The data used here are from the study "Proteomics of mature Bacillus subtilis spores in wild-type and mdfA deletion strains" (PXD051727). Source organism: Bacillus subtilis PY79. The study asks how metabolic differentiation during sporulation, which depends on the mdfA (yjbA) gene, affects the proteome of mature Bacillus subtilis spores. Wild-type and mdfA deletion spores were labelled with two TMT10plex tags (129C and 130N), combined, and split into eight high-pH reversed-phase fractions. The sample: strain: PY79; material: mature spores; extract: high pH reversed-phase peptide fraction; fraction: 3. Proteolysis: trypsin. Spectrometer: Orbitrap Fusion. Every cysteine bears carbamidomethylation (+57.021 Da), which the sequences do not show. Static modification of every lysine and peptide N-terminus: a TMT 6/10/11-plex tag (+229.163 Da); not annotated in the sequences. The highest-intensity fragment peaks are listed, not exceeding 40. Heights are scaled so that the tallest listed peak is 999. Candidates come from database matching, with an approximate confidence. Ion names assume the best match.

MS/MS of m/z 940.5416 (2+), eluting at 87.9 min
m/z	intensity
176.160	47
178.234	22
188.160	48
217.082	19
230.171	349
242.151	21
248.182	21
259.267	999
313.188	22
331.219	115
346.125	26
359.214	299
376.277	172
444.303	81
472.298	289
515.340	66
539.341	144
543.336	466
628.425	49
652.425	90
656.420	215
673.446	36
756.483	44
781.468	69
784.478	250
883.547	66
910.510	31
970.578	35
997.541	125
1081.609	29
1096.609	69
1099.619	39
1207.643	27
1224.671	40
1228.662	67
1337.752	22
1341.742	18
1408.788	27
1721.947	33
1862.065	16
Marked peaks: 543.336 -> b3; 230.171 -> tag ion; 359.214 -> b1; 472.298 -> b2; 784.478 -> b5; 656.420 -> b4; 376.277 -> y1; 539.341 -> y2; 997.541 -> y6; 331.219 -> a1; 652.425 -> y3; 444.303 -> a2; 781.468 -> y4; 1096.609 -> y7; 1228.662 -> b9; 883.547 -> b6; 515.340 -> a3; 628.425 -> a4; 756.483 -> a5; 1224.671 -> y8; 1099.619 -> b8; 970.578 -> b7; 910.510 -> y5; 1081.609 -> b8-H2O; 1207.643 -> y8-NH3; 1408.788 -> y10; 346.125 -> int(SEE); 1337.752 -> y9; 313.188 -> int(AIQ); 242.151 -> int(IQ); 217.082 -> int(SE); 1341.742 -> b10
Shortlist:
1. ELAIQVSEELYK [high, 99%]
From protein: DEAD-box ATP-dependent RNA helicase CshA (cshA, P96614)
Position in protein: 82-93
Species: Bacillus subtilis
Order taken from the database: none